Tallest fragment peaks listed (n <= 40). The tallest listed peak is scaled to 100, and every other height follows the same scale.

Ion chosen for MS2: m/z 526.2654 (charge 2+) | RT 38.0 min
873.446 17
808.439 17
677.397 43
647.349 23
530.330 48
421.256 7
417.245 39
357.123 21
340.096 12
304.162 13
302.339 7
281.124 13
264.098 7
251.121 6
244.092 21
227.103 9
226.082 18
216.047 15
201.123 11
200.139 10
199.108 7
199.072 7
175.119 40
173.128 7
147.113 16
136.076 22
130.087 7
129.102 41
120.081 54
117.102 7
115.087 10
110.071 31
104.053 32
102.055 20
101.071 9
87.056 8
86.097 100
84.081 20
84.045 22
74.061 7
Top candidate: ENMFLLER
Estimated probability: 99%
Modifications: none
Formula: C46H74N12O14S
Share of listed intensity explained: 60%
Bonds covered: 6 of 7
Protein match: threonine--tRNA ligase (QR46_2508, A0A132NTT6)
Species: Giardia duodenalis
Precursor neutral mass: 1050.516 Da
Order not shown by the fragments: E1-N2
Interpreted peaks: immonium E-H2O (84.045); immonium L/I (86.097); immonium N (87.056); a1 (102.055); immonium M (104.053); immonium F (120.081); y1 (175.119); b2-H2O (226.082); b2 (244.092); y2 (304.162); b3-H2O (357.123); y3 (417.245); y4 (530.330); y5 (677.397); y6 (808.439)

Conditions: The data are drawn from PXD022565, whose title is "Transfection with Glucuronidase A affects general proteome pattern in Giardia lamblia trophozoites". The sample was prepared from Giardia duodenalis assemblage B. Sample details: strain: WBC6; material: trophozoites; genotype: wild type (untransfected); medium: modified TYI-S-33. Digestion: trypsin. Which instrument and fragmentation? Q Exactive HF and HCD.